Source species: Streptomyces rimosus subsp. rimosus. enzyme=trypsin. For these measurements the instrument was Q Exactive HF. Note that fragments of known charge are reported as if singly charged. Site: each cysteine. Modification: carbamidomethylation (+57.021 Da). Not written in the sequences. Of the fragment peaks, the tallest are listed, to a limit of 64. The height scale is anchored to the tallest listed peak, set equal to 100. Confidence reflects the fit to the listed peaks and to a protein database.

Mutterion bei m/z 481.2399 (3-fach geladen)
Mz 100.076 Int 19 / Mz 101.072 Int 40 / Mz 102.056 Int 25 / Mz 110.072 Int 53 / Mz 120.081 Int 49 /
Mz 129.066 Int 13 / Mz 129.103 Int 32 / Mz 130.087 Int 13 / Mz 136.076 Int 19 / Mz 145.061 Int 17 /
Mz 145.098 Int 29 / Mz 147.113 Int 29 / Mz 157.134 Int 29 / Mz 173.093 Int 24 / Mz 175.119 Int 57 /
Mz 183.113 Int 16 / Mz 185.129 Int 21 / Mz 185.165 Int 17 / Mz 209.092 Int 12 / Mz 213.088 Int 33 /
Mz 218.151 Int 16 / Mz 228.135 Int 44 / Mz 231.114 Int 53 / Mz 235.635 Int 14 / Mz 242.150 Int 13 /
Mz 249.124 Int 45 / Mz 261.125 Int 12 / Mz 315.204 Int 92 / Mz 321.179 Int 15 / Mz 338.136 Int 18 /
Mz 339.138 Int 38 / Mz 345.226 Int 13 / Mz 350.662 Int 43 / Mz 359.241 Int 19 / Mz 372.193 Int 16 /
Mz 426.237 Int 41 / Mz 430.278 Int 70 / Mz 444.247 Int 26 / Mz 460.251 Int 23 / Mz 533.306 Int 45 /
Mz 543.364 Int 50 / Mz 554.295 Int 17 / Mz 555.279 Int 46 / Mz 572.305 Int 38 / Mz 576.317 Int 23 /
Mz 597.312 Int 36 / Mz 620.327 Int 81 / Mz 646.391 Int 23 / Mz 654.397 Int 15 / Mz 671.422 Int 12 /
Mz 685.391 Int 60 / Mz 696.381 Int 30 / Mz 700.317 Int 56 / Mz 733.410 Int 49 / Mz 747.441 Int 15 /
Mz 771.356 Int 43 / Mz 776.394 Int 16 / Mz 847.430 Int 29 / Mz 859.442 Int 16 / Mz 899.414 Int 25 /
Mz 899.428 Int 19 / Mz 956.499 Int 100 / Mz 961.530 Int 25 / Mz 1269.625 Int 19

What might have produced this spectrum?
  ATPDTPYVHDVAR, secure, 99%

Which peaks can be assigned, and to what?
956.499 y8
175.119 y1
110.072 Imm-H
597.312 y5
696.381 y6
145.098 a2
173.093 b2
460.251 y4
1269.625 y11
136.076 Imm-Y
859.442 y7
242.150 a3
345.226 y3

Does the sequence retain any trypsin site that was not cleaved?
No.

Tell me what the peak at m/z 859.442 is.
m/z 859.442 is identified as y7, representing the last 7 residues (YVHDVAR), charge 1+.

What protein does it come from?
asparagine synthase (glutamine-hydrolyzing) (asnO5, A0ABY3ZD70), residues 308 to 320.